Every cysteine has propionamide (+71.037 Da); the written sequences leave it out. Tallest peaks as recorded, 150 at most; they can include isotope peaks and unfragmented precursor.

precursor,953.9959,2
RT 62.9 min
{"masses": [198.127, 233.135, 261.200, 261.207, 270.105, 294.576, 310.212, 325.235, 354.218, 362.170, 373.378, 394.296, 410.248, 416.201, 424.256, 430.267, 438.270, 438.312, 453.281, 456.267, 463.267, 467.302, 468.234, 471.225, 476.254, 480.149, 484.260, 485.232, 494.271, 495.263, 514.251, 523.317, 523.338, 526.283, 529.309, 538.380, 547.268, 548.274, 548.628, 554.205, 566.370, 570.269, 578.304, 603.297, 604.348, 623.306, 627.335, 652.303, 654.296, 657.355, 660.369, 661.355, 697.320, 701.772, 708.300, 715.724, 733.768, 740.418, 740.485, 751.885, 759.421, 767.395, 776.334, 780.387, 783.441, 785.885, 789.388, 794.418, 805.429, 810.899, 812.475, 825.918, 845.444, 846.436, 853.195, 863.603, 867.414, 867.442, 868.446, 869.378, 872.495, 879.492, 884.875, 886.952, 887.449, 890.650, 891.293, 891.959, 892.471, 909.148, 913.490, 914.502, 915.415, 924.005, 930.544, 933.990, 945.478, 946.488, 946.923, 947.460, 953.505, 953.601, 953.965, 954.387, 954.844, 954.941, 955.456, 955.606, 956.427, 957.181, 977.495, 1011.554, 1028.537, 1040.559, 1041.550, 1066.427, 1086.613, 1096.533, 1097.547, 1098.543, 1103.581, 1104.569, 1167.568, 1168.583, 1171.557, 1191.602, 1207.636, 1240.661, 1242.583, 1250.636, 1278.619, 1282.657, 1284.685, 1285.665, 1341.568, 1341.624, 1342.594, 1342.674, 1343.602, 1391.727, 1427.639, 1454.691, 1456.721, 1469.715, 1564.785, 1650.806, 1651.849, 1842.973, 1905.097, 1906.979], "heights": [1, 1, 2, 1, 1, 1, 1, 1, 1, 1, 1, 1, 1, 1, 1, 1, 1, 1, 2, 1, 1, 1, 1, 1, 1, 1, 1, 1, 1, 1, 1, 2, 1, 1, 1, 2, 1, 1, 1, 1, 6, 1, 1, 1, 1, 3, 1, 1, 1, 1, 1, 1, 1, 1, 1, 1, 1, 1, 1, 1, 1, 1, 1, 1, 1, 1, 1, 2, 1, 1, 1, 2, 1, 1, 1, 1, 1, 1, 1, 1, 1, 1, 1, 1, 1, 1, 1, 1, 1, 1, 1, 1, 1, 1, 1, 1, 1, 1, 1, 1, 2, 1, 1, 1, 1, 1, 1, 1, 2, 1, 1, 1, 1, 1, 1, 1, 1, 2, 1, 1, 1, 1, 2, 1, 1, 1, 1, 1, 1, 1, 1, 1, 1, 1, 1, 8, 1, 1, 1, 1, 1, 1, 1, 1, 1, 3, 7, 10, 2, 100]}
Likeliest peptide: AGKPVICATQMLESM[Oxidation]IK 90%
Monoisotopic mass: 1905.9726 Da | Precursor error: +2.4 ppm | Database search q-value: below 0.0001 | Order taken from the database: A1-K3, T9-Q10, M11-L12, S14-K17
Fragment ions:
ion	m/z
b4	354.218
y4-CH4SO	430.267
b5	453.281
y4-H2O	476.254
y4	494.271
b6	566.370
y5	623.306
b7	740.418
b8-NH3	794.418
y14++	825.918
y7	867.442
p-NH3++	945.478
y8-H2O	977.495
b10	1040.559
y9	1096.533
y10-CH4SO	1103.581
y10	1167.568
b12	1284.685
y11	1341.624
y12	1454.691
y14	1650.806
p	1906.979

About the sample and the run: Sample: Homo sapiens. Digestion protease: trypsin. The mass spectrometer was timsTOF Pro.